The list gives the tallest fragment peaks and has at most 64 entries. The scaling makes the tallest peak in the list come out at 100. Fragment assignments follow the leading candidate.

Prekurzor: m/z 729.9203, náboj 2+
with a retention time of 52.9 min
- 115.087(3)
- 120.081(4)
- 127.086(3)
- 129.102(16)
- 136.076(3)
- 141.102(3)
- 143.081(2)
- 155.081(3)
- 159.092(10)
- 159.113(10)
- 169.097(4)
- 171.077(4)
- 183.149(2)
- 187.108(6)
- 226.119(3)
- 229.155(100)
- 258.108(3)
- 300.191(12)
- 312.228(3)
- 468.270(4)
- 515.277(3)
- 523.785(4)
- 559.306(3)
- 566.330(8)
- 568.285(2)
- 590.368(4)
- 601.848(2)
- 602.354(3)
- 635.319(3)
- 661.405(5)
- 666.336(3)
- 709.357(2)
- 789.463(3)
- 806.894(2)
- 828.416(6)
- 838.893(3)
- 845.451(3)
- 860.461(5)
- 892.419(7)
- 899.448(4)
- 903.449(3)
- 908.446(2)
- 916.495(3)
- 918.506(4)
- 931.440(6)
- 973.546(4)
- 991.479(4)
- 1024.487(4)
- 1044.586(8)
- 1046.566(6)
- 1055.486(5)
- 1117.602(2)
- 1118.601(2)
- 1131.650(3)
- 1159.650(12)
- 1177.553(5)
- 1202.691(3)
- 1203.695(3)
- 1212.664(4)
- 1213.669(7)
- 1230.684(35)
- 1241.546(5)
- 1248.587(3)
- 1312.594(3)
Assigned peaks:
m/z 229.16: y2
m/z 300.19: y3
m/z 187.11: b2
m/z 590.37: b5
m/z 661.41: b6
m/z 789.46: b7
m/z 918.51: b8
m/z 1046.57: b9
m/z 523.79: b9++
m/z 1159.65: b10
m/z 1230.68: b11
m/z 169.10: b2-H2O
m/z 515.28: b9-NH3++
m/z 1212.66: b11-H2O
m/z 1213.67: b11-NH3
m/z 159.11: a2
m/z 1131.65: a10
m/z 1202.69: a11
m/z 258.11: internal-QE
m/z 120.08: imm(F)
m/z 1203.70: a11 isotope
Possible sequences:
1) SVKKFAQEQIAPL: almost certain
Modified residues: none
Theoretical neutral mass: 1457.8242 Da
Precursor error: +1.3 ppm
Explained intensity: 57%
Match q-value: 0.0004
From protein: Short/branched chain specific acyl-CoA dehydrogenase, mitochondrial (ACADSB, P45954)
Residues: 67-79
Organism: Homo sapiens
Observed mass: 1457.826 Da
Residues the ladder does not order: S1-V2, K3-F5, P12-L13

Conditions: The material is from Homo sapiens. Peptides analyzed as is, no protease digest. These are HCD spectra acquired on Orbitrap Fusion Lumos.